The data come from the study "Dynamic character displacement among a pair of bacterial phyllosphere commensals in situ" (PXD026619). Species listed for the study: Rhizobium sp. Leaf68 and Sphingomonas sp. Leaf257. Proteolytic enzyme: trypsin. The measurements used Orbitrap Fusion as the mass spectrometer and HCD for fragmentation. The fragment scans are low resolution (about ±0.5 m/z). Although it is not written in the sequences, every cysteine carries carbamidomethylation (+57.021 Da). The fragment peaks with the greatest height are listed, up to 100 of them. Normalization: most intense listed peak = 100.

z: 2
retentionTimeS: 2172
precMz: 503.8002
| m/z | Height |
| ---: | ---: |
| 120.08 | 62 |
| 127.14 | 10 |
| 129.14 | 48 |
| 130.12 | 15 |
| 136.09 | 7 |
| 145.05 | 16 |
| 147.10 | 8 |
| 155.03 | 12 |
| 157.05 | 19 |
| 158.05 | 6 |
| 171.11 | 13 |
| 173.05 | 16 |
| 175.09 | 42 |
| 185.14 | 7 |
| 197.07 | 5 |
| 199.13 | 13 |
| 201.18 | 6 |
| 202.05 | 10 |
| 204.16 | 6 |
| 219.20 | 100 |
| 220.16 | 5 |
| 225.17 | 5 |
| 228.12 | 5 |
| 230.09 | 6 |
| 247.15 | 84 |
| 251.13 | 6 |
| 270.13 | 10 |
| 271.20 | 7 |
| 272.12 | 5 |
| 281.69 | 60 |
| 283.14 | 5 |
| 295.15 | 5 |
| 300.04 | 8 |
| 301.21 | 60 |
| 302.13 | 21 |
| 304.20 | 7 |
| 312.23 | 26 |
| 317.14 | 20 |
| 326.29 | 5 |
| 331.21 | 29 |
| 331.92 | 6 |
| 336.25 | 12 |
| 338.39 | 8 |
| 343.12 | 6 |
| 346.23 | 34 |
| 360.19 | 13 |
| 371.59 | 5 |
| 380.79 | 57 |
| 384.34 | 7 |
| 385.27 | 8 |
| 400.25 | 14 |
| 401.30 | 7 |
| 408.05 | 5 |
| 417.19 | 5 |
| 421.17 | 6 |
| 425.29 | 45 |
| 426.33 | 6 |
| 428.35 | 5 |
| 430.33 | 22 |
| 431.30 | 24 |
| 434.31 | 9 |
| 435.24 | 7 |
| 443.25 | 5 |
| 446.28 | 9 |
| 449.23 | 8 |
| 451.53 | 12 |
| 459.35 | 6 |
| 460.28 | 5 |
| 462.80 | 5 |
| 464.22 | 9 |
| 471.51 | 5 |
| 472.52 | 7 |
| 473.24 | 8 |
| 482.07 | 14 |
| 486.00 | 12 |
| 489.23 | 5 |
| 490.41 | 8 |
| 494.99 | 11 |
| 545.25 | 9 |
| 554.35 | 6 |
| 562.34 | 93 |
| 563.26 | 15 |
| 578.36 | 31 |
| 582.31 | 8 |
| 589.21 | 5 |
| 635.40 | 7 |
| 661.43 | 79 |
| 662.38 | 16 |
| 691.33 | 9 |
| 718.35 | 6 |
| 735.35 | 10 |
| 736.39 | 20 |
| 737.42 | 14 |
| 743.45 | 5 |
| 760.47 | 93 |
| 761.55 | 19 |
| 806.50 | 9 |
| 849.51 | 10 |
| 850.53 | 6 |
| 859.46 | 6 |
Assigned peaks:
157.05: y1-H2O
175.09: y1
219.20: a2
247.15: b2
281.69: y4^2
295.15: y2-NH3
312.23: y2
331.21: y5^2
346.23: b3
380.79: y6^2
425.29: y3
426.33: y3 M+1
430.33: y7^2
494.99: precursor-H2O^2
554.35: a5
562.34: y4
563.26: y4 M+1
582.31: b5
661.43: y5
662.38: y5 M+1
743.45: y6-NH3
760.47: y6
761.55: y6 M+1
859.46: y7
ID: FVVVHLHR [0.99]
Modified residues: none; Elemental formula: C48H75N15O9; Calculated monoisotopic mass: 1005.5872 Da; Cleavages seen: 7 of 7; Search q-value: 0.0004; Neutral mass: 1005.586 Da; Residues the ladder does not order: none